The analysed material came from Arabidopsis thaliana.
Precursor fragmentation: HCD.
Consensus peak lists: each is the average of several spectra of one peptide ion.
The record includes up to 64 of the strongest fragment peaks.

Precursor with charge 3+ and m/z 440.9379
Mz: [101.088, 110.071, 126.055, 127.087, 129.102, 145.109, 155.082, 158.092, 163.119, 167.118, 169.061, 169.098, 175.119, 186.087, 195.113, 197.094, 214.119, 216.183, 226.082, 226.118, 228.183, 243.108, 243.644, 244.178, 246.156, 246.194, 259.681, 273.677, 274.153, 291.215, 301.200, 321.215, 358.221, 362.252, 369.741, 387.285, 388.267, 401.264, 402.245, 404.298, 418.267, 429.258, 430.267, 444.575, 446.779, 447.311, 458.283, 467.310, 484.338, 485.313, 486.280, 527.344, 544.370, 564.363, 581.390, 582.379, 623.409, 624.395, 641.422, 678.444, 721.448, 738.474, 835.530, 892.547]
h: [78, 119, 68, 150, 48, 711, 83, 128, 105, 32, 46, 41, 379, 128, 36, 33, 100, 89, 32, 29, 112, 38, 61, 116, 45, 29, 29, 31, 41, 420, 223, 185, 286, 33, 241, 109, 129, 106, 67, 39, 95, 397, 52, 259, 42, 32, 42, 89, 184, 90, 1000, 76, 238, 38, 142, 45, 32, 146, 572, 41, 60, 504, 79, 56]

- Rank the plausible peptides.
  [+144.1021]-VNAGPPPPK[+144.1021]R, 99%

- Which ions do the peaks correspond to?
  127.087 int GP-28
145.109 intact tag
155.082 int GP
158.092 y1-17
167.118 int PP-28
175.119 y1
186.087 int NA
195.113 int PP
216.183 a1
226.118 int AGP
243.108 int NAG
244.178 b1
321.215 y4^2
358.221 b2
369.741 y5^2
401.264 a3
418.267 y6^2
429.258 b3
430.267 b3 iso1
446.779 y7^2
458.283 a4
467.310 int PPK[+144.1021]
486.280 b4
527.344 y3-17
544.370 y3
564.363 int PPPK[+144.1021]
623.409 y4-18
624.395 y4-17
641.422 y4
721.448 y5-17
738.474 y5
835.530 y6
892.547 y7